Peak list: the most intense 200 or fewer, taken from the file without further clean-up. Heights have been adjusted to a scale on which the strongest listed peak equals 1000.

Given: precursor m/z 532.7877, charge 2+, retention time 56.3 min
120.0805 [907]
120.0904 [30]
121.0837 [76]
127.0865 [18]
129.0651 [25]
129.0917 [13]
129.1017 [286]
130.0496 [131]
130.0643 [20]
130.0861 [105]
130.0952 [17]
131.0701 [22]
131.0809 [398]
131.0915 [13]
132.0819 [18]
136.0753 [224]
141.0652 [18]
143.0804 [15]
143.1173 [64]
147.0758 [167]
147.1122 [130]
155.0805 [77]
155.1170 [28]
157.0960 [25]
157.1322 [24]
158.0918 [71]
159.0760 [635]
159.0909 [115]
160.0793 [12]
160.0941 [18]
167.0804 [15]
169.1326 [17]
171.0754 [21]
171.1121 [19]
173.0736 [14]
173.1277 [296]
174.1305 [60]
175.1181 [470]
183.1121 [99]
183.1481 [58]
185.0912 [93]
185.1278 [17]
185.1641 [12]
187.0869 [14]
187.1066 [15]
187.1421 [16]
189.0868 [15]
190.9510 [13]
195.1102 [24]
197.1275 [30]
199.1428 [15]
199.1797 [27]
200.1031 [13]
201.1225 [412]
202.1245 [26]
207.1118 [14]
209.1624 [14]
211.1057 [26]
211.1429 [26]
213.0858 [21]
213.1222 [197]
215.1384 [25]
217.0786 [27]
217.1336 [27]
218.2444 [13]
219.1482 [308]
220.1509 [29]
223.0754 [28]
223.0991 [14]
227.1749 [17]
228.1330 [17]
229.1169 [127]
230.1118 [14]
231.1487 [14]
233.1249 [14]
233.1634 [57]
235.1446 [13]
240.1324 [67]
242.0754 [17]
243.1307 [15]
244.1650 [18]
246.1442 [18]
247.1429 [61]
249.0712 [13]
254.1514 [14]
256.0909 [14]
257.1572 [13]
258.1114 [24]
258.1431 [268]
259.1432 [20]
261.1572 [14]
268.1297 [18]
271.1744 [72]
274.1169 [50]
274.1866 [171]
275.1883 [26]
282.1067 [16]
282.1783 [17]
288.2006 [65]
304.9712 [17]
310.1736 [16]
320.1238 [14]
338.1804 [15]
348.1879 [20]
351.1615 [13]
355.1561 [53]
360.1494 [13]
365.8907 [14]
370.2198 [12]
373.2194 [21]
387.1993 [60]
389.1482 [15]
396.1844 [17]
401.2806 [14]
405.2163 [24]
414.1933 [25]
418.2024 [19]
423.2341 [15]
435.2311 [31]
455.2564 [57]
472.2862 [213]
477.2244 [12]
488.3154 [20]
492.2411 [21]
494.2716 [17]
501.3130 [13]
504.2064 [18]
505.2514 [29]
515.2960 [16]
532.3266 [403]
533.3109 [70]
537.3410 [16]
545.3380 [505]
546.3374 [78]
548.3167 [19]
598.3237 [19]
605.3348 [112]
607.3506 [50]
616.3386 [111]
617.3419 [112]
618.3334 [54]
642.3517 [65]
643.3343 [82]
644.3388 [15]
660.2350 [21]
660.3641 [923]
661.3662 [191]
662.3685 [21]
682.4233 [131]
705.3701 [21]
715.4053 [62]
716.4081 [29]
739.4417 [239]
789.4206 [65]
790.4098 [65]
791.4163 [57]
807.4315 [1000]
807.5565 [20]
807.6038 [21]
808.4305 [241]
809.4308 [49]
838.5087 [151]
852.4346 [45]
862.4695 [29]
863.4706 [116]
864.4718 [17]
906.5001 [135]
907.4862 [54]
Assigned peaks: y1 +R = 175.1181, y2 +L = 288.2006, y3 +I = 401.2806, y4 +S = 488.3154, y5 +G = 545.3380, y6 +N[Deamidated] = 660.3641, y7 +F = 807.4315, y8 +V = 906.5001, b2 +SA = 159.0760, b3 +V = 258.1431, y1-NH3 = 158.0918, y2-NH3 = 271.1744, y6-H2O = 642.3517, y6-NH3 = 643.3343, y7-H2O = 789.4206, y7-NH3 = 790.4098, b2-H2O = 141.0652, b3-H2O = 240.1324, b4-H2O = 387.1993, a2 = 131.0809, int. AV-CO = 143.1173, int. AV = 171.1121, int. SI-CO = 173.1277, int. SI-H2O = 183.1121, int. IL-CO = 199.1797, int. SI = 201.1225, int. VF-CO = 219.1482, int. IL = 227.1749, int. VF = 247.1429, int. FN[Deamidated]G = 320.1238, imm(F) = 120.0805, imm(F) 13C = 121.0837, b2 13C = 160.0793, int. SI-CO 13C = 174.1305, int. SI 13C = 202.1245, int. VF-CO 13C = 220.1509, y5 13C = 546.3374, y6-NH3 13C = 644.3388, y6 13C = 661.3662, y6 13C2 = 662.3685, y7-NH3 13C = 791.4163, y7 13C = 808.4305, y7 13C2 = 809.4308
Potential peptides: {"SAVFN[Deamidated]GSILR": "99%"}
Molecular formula: C47H77N13O15
Explained intensity: 58%
Bond coverage: 8 of 9
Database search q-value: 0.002
Precursor neutral mass: 1063.561 Da
Residues whose order the peaks leave open: S1-A2

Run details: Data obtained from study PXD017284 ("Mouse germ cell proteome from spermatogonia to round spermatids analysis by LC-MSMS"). Taxon: Mus musculus. Sample conditions: material: male germ cells; fraction: fraction 3. Peptides were produced with trypsin as the protease. How were the spectra acquired? On Q Exactive HF, using HCD.